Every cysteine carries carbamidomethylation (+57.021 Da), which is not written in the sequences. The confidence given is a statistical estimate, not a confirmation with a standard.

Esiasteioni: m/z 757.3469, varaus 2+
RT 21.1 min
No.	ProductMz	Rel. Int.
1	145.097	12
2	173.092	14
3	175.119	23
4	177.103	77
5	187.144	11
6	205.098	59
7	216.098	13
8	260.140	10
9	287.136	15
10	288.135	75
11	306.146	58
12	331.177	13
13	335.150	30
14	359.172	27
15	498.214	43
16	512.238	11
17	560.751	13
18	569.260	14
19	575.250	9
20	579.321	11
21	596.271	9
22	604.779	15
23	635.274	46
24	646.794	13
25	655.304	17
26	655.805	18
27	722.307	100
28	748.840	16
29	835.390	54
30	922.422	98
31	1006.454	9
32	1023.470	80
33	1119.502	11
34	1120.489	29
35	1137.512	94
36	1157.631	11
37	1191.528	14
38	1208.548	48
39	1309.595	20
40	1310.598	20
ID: GFTANTSLSHYCR
Posterior probability: 99%
Modified residues: only the fixed ones | Chemical formula: C64H96N20O21S | Monoisotopic mass: 1512.6780 Da | Precursor mass error: +0.8 ppm | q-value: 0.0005 | Precursor neutral mass: 1512.679 Da | Specificity: one end was not made by the enzyme | Order taken from the database: G1-F2
Labelled peaks:
  722.31 y5
  922.42 y7
  1137.51 y9
  1023.47 y8
  177.10 a2
  288.14 b3-H2O
  205.10 b2
  306.15 b3
  835.39 y6
  1208.55 y10
  635.27 y4
  498.21 y3
  335.15 y2
  1120.49 y9-NH3
  359.17 b4-H2O
  175.12 y1
  1310.60 y11 isotope
  1309.60 y11
  655.81 y11++ isotope
  655.30 y11++
  748.84 precursor-NH3++
  287.14 TAN internal
  604.78 y10++
  569.26 y9++
  173.09 TA internal
  1191.53 y10-NH3
  646.79 y11-NH3++
  216.10 NT internal
  560.75 y9-NH3++
  145.10 TA-CO internal
  512.24 y8++
  1119.50 y9-H2O
  596.27 y10-NH3++
  575.25 b6-NH3

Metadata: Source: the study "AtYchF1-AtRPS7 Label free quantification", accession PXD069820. Organism: Arabidopsis thaliana. The sample: material: whole seedlings; time: 11 days old. Proteins were proteolysed with trypsin. The fragmentation method was HCD, and the measurements were made on Orbitrap Fusion Lumos.